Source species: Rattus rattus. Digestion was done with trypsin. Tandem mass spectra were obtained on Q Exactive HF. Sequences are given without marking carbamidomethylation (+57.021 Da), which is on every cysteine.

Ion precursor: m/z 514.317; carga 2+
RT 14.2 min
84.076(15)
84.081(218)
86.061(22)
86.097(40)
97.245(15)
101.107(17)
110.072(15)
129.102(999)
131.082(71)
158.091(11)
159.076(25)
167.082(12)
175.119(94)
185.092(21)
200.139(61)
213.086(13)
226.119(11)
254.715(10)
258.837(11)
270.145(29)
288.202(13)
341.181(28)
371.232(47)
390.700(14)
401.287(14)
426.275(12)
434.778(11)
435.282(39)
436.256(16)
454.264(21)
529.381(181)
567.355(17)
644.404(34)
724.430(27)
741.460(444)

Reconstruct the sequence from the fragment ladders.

The precursor, m/z 514.317 with charge state 2+, has neutral mass 1026.619 Da.

The y-ion series, read from the C-terminus, with a start of 19.018 (water plus a proton):
y1 175.119: +156.101 = R
y2 288.202: +113.083 = L/I
y3 401.287: +113.085 = L/I
y4 529.381: +128.094 = K
y5 644.404: +115.023 = D
y6 741.460: +97.056 = P
Delta mass, final y ion to intact peptide (MH+): 286.17 = an unresolved gap

Sequence with mass gaps: <286.17>PDKLLR. Read L as L or I.

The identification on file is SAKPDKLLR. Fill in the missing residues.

286.17 = SAK (calculated 286.164)
Total: 1026.619 Da calculated, 1026.619 Da from the precursor.

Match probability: 0.99
Ion assignments:
imm K-NH3	84.08
imm L/I	86.10
imm K	101.11
a2+	131.08
y1-NH3+	158.09
b2+	159.08
y1+	175.12
int(PD-CO)	185.09
int(AK)	200.14
int(PD)	213.09
b3-NH3+	270.15
y2+	288.20
int(KPD)	341.18
y6++	371.23
y3+	401.29
y7-H2O++	426.28
y7++	435.28
int(PDKL)	454.26
y4+	529.38
y5+	644.40
y6-NH3+	724.43
y6+	741.46